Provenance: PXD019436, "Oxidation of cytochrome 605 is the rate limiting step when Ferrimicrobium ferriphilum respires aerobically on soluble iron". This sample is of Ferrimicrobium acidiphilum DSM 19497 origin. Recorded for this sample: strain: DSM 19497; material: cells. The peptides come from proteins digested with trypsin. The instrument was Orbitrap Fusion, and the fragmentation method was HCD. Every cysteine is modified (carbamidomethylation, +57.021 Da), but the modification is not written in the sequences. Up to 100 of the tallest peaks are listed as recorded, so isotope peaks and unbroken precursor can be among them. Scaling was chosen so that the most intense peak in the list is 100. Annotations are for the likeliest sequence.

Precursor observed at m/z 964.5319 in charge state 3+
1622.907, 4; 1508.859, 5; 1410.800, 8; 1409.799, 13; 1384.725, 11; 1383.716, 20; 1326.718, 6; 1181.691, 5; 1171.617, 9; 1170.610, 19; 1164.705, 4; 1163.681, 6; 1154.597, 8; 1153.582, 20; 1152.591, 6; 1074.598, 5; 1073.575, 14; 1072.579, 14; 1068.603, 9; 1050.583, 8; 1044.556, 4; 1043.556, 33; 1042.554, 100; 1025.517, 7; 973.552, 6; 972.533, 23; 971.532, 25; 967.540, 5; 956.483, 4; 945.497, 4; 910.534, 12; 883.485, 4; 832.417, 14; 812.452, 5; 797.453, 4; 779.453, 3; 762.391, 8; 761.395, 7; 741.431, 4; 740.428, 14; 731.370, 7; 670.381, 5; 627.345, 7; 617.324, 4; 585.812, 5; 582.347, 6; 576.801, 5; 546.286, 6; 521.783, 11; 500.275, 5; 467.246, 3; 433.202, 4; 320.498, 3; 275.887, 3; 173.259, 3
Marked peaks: 433.202 (y4), 546.286 (y5 +L), 617.324 (y6 +A), 731.370 (y7 +N), 832.417 (y8 +T), 945.497 (y9 +L), 1042.554 (y10 +P), 521.783 (y10++), 1170.610 (y11 +Q), 585.812 (y11++), 1326.718 (y13 +GV), 1383.716 (y14 +G), 627.345 (b6), 740.428 (b7 +L), 797.453 (b8 +G), 910.534 (b9 +L), 967.540 (b10 +G), 1068.603 (b11 +T), 1181.691 (b12 +I), 1409.799 (b14 +LD), 1508.859 (b15 +V), 1622.907 (b17 +GG), 1025.517 (y10-NH3), 1152.591 (y11-H2O), 1153.582 (y11-NH3), 576.801 (y11-H2O++), 779.453 (b8-H2O), 1050.583 (b11-H2O), 1163.681 (b12-H2O), 741.431 (b7 isotope), 1043.556 (y10 isotope), 1044.556 (y10 2nd isotope), 1171.617 (y11 isotope), 1384.725 (y14 isotope), 1410.800 (b14 isotope)
Top candidate: LGQSQLLGLGTILDVGGVQPLTNALNDGK
Estimated confidence: 99%
Modifications: none; Molecular formula: C126H215N35O42; Explained intensity: 72%; Bond coverage: 19 of 28; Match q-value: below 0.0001; Protein: D-alanyl-D-alanine carboxypeptidase (FEAC_08450, A0A0D8FWD0); Position in protein: 289-317; Observed mass: 2890.574 Da